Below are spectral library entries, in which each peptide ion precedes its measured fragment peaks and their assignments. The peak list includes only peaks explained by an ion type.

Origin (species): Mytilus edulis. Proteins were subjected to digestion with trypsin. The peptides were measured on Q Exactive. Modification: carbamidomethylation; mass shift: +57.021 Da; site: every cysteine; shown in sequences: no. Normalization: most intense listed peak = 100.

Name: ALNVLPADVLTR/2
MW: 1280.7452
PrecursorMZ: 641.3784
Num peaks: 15
157.1329 16 a2
175.1184 19 y1
185.1279 20 b2
284.1237 7 internal PAD
299.1704 40 b3
327.2001 4 internal LNV
370.2438 12 a4
398.2381 13 b4
488.3178 16 y4
661.3983 18 b7-H2O
771.4336 100 y7
776.4241 4 b8-H2O
884.5216 31 y8
983.5812 7 y9
1097.6198 7 y10
Confidence: 0.99

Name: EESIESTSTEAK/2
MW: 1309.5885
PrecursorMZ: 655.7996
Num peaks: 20
102.0546 36 a1
129.1018 100 y1-H2O
130.0857 10 y1-NH3
147.1122 24 y1
200.1383 10 y2-H2O
218.1491 25 y2
231.0958 46 a2
241.0810 31 b2-H2O
259.0909 31 b2
328.1126 42 b3-H2O
329.1816 7 y3-H2O
330.1633 6 y3-NH3
346.1220 11 b3
448.2386 10 y4
535.2652 14 y5
636.3147 9 y6
723.3475 60 y7
834.3738 27 y8-H2O
852.3925 78 y8
1052.5033 27 y10
Confidence: 0.99

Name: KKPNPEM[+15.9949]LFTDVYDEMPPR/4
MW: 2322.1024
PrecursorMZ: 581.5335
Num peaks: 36
175.1186 36 y1
185.1153 6 y3^2
212.1028 12 internal PN
217.0807 9 internal TD
227.1015 6 internal PE
245.0756 12 internal DE
255.1441 7 y2-NH3
257.1954 6 b2
272.1709 15 y2
279.0974 11 internal YD
351.2130 4 y3-H2O
352.1971 19 y3-NH3
369.2234 100 y3
374.1390 9 internal PEM[+15.9949]
408.1396 5 internal YDE
421.2138 4 b7^2
468.2923 4 b4
477.7564 8 b8^2
500.2644 50 y4
551.2891 6 b9^2
601.8123 4 b10^2
611.2990 8 y5-H2O
629.3057 38 y5
634.2932 5 internal PEM[+15.9949]LF
659.3298 23 b11^2
698.3177 4 internal PNPEM[+15.9949]L
708.8613 13 b12^2
744.3318 54 y6
777.4221 5 b7-CH4SO
841.4213 7 b7
847.9090 5 b14^2
890.5029 5 b8-CH4SO
907.3952 17 y7
954.4982 7 b8
1253.6438 4 b11-CH4SO
1317.6440 6 b11
Confidence: 0.99

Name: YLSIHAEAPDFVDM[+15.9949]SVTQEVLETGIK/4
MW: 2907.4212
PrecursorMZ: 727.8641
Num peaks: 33
201.1224 19 y4-NH3^2
209.1022 13 internal HA
213.0861 32 internal PD
230.1120 26 internal TQ
243.1328 15 internal LE
249.1585 61 a2
263.0687 31 internal DM[+15.9949]
277.1531 15 b2
317.2169 18 y3
338.1799 14 internal SIH
359.1534 17 internal TQE
360.1538 22 internal PDF
401.2017 14 internal LETG
409.1801 13 internal HAEA
418.2645 63 y4
529.2979 22 y5-H2O
547.3072 48 y5
574.2445 19 internal PDFVD
614.3325 17 b5
622.7979 20 b11^2
660.3903 92 y6
685.3613 22 b6
759.4634 62 y7
814.4064 46 b7
870.4862 14 y8-H2O
885.4427 92 b8
888.5004 69 y8
999.5325 25 y9-NH3
1016.5610 39 y9
1097.5217 61 b10
1117.6078 100 y10
1244.5885 47 b11
1343.6537 27 b12
Confidence: 0.99

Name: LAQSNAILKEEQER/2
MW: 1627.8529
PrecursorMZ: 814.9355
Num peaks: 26
157.1327 4 a2
158.0921 6 y1-NH3
175.1186 24 y1
185.1284 7 b2
216.0979 4 internal QS
273.1190 12 internal SNA
299.1710 4 internal NAI
313.1862 6 b3
386.2021 7 internal SNAI
432.2177 6 y3
497.2384 4 b5-NH3
561.2611 20 y4
568.2715 5 b6-NH3
658.8412 7 y11^2
690.3024 37 y5
714.3580 13 y12-NH3^2
722.8724 6 y12^2
758.3871 20 y13^2
806.4194 5 p-NH3^2
818.3987 47 y6
931.4815 100 y7
1044.5720 51 y8
1115.6105 30 y9
1229.6394 28 y10
1316.6794 52 y11
1444.7488 4 y12
Confidence: 0.99